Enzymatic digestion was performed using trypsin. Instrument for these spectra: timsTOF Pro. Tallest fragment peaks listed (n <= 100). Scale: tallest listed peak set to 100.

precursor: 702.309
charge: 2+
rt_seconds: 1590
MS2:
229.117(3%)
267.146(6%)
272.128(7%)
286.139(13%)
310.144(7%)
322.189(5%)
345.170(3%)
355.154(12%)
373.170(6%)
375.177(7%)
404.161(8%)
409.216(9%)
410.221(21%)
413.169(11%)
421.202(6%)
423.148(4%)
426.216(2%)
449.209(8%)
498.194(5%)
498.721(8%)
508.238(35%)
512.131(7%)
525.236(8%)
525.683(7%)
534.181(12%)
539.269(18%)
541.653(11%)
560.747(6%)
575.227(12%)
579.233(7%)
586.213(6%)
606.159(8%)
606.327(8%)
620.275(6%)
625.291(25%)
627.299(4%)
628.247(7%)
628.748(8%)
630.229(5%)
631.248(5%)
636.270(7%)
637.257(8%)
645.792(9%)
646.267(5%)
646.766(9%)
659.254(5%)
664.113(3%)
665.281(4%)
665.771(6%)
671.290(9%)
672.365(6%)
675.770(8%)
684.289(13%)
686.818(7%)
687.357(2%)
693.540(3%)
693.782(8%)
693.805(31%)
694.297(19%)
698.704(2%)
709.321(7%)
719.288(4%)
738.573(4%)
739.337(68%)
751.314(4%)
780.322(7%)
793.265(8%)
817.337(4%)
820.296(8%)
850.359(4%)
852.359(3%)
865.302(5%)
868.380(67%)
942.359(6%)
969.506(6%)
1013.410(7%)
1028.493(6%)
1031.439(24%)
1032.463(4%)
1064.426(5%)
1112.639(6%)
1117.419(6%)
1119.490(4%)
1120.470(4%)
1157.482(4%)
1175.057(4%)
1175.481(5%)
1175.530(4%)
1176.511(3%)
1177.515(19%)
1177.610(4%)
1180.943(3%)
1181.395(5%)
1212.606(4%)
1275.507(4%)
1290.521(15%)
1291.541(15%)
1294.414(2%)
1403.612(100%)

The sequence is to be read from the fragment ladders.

The 2+ precursor ion, m/z 702.309, has neutral mass 1402.603 Da.

y series | from C-terminus | start H2O + H+ (19.018):
y2 322.189: +303.171 = perhaps F + R (order unknown)
y3 409.216: +87.027 = S
y5 625.291: +216.075 = perhaps D + T, or E + S (order unknown)
y6 739.337: +114.046 = N
y7 868.380: +129.043 = E
y8 1031.439: +163.059 = Y
y10 1175.481: +144.042 = perhaps G + S (order unknown)
y11 1290.521: +115.040 = tentatively D
MH+ - last y ion: 113.09 = L/I

Beginning at a proton (1.007), read the b ions from the N-terminus:
b2 229.117: +228.110 = perhaps D + L/I, or E + V, or M + P (order unknown)
b3 286.139: +57.022 = G
b4 373.170: +87.031 = S
b6 665.281: +292.111 = perhaps E + Y (order unknown)

That gives L[115.040 Da]GSYEN[216.075 Da]S[303.171 Da]; these steps do not settle the rest. L is written for L/I.

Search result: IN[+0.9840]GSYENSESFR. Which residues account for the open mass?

N[+0.9840] accounts for the 115.040 gap (calc. 115.027).
SE accounts for the 216.075 gap (calc. 216.075).
FR accounts for the 303.171 gap (calc. 303.170).
The peptide's calculated mass is 1402.600 Da.

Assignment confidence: confident
Peak labels: 229.117 [b2] | 286.139 [b3] | 322.189 [y2] | 355.154 [b4-H2O] | 373.170 [b4] | 409.216 [y3] | 423.148 [internal N[+0.9840]GSY] | 625.291 [y5] | 637.257 [y11-NH3²⁺] | 665.281 [b6] | 739.337 [y6] | 850.359 [y7-H2O] | 868.380 [y7] | 1031.439 [y8] | 1064.426 [b10-H2O] | 1157.482 [y10-H2O] | 1175.481 [y10] | 1290.521 [y11]